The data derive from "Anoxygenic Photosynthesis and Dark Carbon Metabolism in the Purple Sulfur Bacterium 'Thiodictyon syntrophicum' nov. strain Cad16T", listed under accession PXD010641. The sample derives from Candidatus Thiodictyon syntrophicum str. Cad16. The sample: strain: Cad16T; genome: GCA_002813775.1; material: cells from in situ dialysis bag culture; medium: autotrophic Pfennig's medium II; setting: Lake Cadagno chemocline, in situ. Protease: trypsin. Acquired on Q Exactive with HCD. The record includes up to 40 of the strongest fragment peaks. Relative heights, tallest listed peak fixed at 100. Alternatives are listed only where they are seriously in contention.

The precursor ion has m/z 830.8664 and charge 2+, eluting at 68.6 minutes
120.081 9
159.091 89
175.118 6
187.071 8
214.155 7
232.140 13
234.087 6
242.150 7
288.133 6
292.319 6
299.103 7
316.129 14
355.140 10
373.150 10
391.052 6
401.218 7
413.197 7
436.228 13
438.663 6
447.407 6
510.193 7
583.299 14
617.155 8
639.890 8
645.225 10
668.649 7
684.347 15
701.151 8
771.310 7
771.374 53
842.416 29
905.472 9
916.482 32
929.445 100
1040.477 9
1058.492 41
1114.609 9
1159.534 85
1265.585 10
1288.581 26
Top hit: GEWETESASTFGFGR
Match confidence: 99%
Modifications: none; Calculated mass: 1659.7165 Da; Bonds covered: 12 of 14; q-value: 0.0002; Organism: Candidatus Thiodictyon; Observed mass: 1659.718 Da; Order not fixed by the main ion series: G1-E2, G12-F13
Assigned peaks:
120.081 9 F immonium
159.091 89 W immonium
175.118 6 y1
187.071 8 b2
214.155 7 none
232.140 13 y2
234.087 6 none
242.150 7 none
288.133 6 int(EW-CO)
292.319 6 none
299.103 7 none
316.129 14 int(EW)
355.140 10 b3-H2O
373.150 10 b3
391.052 6 none
401.218 7 none
413.197 7 y8-NH3^2
436.228 13 y4
438.663 6 none
447.407 6 none
510.193 7 none
583.299 14 y5
617.155 8 none
639.890 8 none
645.225 10 none
668.649 7 none
684.347 15 y6
701.151 8 none
771.310 7 none
771.374 53 y7
842.416 29 y8
905.472 9 none
916.482 32 none
929.445 100 y9
1040.477 9 y10-H2O
1058.492 41 y10
1114.609 9 none
1159.534 85 y11
1265.585 10 none
1288.581 26 y12